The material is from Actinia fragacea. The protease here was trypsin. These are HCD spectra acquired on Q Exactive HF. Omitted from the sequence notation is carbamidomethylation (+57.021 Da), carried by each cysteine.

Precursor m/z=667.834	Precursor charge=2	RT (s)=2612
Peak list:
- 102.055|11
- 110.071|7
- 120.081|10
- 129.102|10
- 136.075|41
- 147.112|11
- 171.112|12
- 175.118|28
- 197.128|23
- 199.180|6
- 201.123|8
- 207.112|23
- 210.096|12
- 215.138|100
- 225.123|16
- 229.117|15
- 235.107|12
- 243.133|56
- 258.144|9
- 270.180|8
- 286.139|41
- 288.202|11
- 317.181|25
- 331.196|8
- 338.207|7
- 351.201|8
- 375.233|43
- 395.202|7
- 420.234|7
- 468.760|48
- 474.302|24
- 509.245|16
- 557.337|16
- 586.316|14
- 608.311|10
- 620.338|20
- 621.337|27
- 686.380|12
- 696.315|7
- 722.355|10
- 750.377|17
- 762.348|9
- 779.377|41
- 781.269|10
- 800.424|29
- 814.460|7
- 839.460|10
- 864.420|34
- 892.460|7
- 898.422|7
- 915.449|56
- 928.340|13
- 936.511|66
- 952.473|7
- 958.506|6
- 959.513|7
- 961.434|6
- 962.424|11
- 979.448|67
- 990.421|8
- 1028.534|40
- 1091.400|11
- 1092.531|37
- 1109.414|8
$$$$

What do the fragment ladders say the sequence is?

The precursor at m/z 667.834 with charge 2+ has a neutral mass of 1333.653 Da.

y series, C-terminal end first, starting from the mass of water plus a proton (19.018):
y1 175.118: +156.100 = R
y2 288.202: +113.084 = L/I
y3 375.233: +87.031 = S
y4 474.302: +99.069 = V
y5 621.337: +147.035 = M(+15.99)
y6 750.377: +129.040 = E
y7 864.420: +114.043 = N
y8 979.448: +115.028 = D
y9 1092.531: +113.083 = L/I
Beyond the last y ion, up to the whole peptide (MH+): 242.13 = a gap that could be E + L/I, or K + N

These singly charged ions give only part of the sequence: {242.13}LDNEM(+15.99)VSLR. Any L could be I.

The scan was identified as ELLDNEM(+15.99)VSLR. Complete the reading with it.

242.13: EL, 242.127 by calculation
Whole peptide: calculated 1333.655 Da, measured 1333.653.

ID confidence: very strong, 99%
Interpreted peaks:
175.12  y1
288.20  y2
375.23  y3
474.30  y4
621.34  y5
750.38  y6
864.42  y7
979.45  y8
1092.53  y9
243.13  b2
557.34  y5-CH4SO
686.38  y6-CH4SO
800.42  y7-CH4SO
915.45  y8-CH4SO
961.43  y8-H2O
962.42  y8-NH3
1028.53  y9-CH4SO
225.12  b2-H2O
338.21  b3-H2O
696.32  b6-H2O
102.06  a1
215.14  a2
Likely also present: EDGSGTHDFYIGNVNYGR (3+), giving y3 395.20, y4 509.25, y5 608.31, y6 722.36, y7 779.38, y8 892.46, b10 1109.41